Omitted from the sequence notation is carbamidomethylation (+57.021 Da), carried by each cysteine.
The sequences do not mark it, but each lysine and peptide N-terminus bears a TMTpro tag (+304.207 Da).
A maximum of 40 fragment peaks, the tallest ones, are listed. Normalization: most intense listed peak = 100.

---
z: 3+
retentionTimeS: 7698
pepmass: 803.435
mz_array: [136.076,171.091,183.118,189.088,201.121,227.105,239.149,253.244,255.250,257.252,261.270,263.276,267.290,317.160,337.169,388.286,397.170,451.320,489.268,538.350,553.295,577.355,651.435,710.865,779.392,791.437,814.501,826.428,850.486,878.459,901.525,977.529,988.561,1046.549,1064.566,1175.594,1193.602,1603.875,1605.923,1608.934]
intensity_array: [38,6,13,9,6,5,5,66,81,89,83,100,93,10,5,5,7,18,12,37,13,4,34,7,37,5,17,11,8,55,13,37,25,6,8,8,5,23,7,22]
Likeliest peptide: M(ox)TPEVVSEQVSSYLSK, 99%
PTMs: oxidation on M1
Calculated monoisotopic mass: 2407.2802 Da
Taxon: Cricetulus griseus
Neutral mass: 2407.283 Da
Residues whose order the peaks leave open: M1-T2, P3-E4, Q9-V10
Assigned peaks:
451.320	y(1)
538.350	y(2)
651.435	y(3)
814.501	y(4)
901.525	y(5)
988.561	y(6)
553.295	b(2)
779.392	b(4)
878.459	b(5)
977.529	b(6)
1064.566	b(7)
1193.602	b(8)
1046.549	b(7)-H2O
1175.594	b(8)-H2O
136.076	imm Y

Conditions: The sample derives from Cricetulus griseus. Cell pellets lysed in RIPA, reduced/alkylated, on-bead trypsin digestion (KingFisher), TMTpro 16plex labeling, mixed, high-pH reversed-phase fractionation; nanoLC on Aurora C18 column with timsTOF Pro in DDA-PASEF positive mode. Sample conditions: run type: fraction series; strain: CHO-K1 GS; material: cells; extract: tryptic peptides, high pH reversed-phase fraction; fraction: fraction 3. Digested with trypsin. For these measurements the instrument was timsTOF Pro.